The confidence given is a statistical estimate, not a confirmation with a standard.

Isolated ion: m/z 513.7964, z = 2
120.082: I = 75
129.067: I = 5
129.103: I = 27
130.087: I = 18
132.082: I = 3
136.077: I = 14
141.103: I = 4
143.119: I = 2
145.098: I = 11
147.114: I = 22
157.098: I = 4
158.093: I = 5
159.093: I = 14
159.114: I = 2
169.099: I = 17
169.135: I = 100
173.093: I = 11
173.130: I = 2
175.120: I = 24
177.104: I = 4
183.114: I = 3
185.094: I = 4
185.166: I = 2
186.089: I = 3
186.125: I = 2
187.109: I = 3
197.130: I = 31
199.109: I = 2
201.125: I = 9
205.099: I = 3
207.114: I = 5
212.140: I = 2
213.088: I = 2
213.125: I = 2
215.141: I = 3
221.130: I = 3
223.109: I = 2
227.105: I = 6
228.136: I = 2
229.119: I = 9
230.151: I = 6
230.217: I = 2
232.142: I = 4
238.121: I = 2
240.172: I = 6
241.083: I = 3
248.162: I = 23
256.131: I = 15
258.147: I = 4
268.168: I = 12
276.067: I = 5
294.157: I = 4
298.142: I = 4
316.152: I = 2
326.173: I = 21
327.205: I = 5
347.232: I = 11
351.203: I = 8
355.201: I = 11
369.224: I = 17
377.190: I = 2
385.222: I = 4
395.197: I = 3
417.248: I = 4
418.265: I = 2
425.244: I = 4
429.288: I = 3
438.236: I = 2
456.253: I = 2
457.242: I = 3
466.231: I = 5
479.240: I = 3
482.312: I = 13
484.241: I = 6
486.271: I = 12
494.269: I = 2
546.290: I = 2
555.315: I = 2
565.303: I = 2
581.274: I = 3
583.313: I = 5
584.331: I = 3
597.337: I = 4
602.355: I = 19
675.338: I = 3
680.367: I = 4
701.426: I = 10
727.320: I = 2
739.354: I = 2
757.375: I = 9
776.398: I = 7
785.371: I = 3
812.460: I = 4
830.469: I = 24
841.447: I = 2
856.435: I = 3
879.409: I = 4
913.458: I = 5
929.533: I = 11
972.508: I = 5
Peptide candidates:
1. PVEVSPAVTK: 0.99
Mods: none
Calculated monoisotopic mass: 1025.5757 Da
Precursor mass error: +2.5 ppm
Explained intensity: 46%
Protein match: Spartin (SPART, Q8N0X7)
Protein's organism: Homo sapiens
Precursor neutral mass: 1025.578 Da
Order taken from the database: S5-P6
Annotated peaks: [(147.11, "y1"), (248.16, "y2"), (347.23, "y3"), (418.27, "y4"), (602.36, "y6"), (701.43, "y7"), (830.47, "y8"), (929.53, "y9"), (197.13, "b2"), (326.17, "b3"), (425.24, "b4"), (680.37, "b7"), (129.10, "y1-H2O"), (130.09, "y1-NH3"), (230.15, "y2-H2O"), (812.46, "y8-H2O"), (494.27, "b5-H2O"), (169.14, "a2"), (238.12, "SPA-H2O internal"), (256.13, "SPA internal"), (268.17, "PAV internal"), (298.14, "EVS-H2O internal"), (316.15, "EVS internal"), (355.20, "VSPA internal")]

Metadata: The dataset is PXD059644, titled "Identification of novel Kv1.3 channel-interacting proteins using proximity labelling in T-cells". The sample was taken from Homo sapiens. Cells labelled with 200 µM biotin for 1 h, lysed in 8 M urea; streptavidin affinity purification or bulk lysate; trypsin/LysC digestion, HLB desalting; Evosep LC (30 samples/day), Q Exactive Plus, label-free DDA. The digesting enzyme was trypsin. The software merged each recognised isotope cluster into one peak at charge 1.